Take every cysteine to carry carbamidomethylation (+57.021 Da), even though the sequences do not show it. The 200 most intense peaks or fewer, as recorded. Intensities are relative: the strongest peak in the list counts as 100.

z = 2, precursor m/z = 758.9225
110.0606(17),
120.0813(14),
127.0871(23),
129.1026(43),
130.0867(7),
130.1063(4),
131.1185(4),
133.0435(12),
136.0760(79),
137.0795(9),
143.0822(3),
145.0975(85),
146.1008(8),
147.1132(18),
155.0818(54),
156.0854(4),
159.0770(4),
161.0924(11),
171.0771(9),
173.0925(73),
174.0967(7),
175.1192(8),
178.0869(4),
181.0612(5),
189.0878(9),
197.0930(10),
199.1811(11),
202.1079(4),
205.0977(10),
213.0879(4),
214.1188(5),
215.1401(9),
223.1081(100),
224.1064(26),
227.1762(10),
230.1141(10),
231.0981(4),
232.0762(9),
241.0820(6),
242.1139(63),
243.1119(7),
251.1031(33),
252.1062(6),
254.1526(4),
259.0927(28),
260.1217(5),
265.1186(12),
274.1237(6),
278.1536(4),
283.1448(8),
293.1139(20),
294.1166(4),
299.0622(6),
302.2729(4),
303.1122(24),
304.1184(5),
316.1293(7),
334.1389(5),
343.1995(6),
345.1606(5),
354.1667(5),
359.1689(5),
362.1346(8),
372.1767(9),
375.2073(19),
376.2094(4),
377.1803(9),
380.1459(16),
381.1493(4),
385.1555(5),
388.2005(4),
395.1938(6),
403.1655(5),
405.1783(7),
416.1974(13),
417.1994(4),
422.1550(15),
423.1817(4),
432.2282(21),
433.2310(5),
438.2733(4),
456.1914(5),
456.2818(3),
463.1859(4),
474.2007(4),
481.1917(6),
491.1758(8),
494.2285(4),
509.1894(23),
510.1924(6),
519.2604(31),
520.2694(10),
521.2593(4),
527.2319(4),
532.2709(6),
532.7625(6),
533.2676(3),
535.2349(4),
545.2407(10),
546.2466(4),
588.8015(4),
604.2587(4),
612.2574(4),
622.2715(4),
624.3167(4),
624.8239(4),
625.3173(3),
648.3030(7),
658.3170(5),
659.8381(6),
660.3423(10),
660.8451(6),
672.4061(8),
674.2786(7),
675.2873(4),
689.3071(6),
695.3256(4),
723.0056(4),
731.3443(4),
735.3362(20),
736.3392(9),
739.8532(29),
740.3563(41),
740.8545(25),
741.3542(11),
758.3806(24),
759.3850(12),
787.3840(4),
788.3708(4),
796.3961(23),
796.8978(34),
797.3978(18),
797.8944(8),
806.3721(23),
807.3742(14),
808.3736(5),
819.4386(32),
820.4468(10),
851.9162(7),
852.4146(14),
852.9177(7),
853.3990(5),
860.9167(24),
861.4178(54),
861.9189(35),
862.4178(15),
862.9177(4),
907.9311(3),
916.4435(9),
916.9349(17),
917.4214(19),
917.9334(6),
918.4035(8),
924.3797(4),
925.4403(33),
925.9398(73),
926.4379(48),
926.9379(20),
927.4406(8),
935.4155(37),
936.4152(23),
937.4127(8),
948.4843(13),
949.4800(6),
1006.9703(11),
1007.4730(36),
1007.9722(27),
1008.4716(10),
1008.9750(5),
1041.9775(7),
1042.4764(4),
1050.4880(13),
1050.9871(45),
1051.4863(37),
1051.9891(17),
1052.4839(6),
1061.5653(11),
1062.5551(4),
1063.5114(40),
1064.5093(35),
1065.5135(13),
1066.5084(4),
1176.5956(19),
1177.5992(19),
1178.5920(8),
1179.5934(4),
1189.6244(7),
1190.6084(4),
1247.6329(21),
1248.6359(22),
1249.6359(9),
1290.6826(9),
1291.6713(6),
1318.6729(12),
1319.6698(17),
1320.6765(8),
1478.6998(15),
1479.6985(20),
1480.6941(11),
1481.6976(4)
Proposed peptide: LLTGALEPTEGFIR
P(correct): 0.90
Modified residues: none | Precursor error: +0.5 ppm | Matched intensity: 5% | Bond coverage: 6 of 13 | Protein: Flagellar associated protein (Esi_0036_0011, D8LL90) | Location: 853-866 | Organism: Ectocarpus siliculosus | Precursor neutral mass: 1515.830 Da
Fragment matches: imm(F) at 120.08, y1+ at 175.12, a2+ at 199.18, b2+ at 227.18, b5-H2O+ at 438.27, b5+ at 456.28, y7+ at 819.44, y7+ isotope at 820.45, y8+ at 948.48, y8+ isotope at 949.48, y9+ at 1061.57, y11+ at 1189.62, y12+ at 1290.68
Probable co-eluting peptide: ATSYEEICAAIKEASESGPMK (3+), giving y1+ at 147.11, b2+ at 173.09, y2+ at 278.15, y3+ at 375.21, y4+ at 432.23, y5+ at 519.26, y6+ at 648.30, y7+ at 735.34, y8+ at 806.37, y9+ at 935.42, y10+ at 1063.51, y11+ at 1176.60, y12+ at 1247.63, y13+ at 1318.67, y14+ at 1478.70

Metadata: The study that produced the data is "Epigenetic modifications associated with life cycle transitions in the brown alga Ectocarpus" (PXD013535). Material from Ectocarpus siliculosus was analysed. Experimental condition: strain: Ec32; material: histones from isolated nuclei; extract: acid-extracted histones, SDS-PAGE gel band, protease digest. Digestion enzyme: trypsin. Spectra from Q Exactive HF-X, fragmentation method HCD.